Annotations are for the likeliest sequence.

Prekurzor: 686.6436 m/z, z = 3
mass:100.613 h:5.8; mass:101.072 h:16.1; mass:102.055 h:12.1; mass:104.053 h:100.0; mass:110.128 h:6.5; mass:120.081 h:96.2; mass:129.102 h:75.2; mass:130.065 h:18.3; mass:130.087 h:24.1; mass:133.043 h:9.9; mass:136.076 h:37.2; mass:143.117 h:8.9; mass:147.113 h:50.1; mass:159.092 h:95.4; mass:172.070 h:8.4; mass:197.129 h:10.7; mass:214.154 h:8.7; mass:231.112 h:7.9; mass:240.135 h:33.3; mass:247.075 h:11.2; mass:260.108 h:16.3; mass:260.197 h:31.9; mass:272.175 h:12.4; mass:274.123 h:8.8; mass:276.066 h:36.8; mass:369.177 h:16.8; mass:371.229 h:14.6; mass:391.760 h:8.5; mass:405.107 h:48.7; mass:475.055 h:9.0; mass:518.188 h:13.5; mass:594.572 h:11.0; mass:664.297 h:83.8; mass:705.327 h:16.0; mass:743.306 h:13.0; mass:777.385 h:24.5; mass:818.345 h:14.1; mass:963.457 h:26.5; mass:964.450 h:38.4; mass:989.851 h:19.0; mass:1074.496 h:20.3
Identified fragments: 147.11 y1, 260.20 y2, 664.30 y5, 777.39 y6, 963.46 y7, 705.33 b6, 129.10 y1-H2O, 130.09 y1-NH3, 371.23 y3-H2O, 1074.50 y8-NH3, 240.14 b2-H2O, 369.18 b3-H2O, 818.35 b7-H2O, 102.06 a1, 172.07 int. GN, 260.11 int. MQ, 274.12 int. IC(cam), 276.07 int. C(cam)D, 405.11 int. C(cam)DE, 518.19 int. IC(cam)DE, 101.07 imm Q, 104.05 imm M, 120.08 imm F, 133.04 imm C(cam), 159.09 imm W
Best match: EKEFGNMMQWIC(cam)DELK
Match confidence: 90%
Modified residues: carbamidomethylation on C12 | Precursor error: +1.6 ppm | Intensity explained: 80% | Bonds covered: 6 of 15 | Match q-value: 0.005 | From protein: 2-aminoethylphosphonate--pyruvate transaminase (FUT82_08635, A0A0B7GPP9) | Position in protein: 277-292 | Measured neutral mass: 2056.909 Da

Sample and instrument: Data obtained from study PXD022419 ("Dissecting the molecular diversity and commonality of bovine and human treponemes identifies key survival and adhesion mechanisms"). The sample: material: cell pellet. The proteins were cleaved with trypsin. Acquisition instrument: Q Exactive.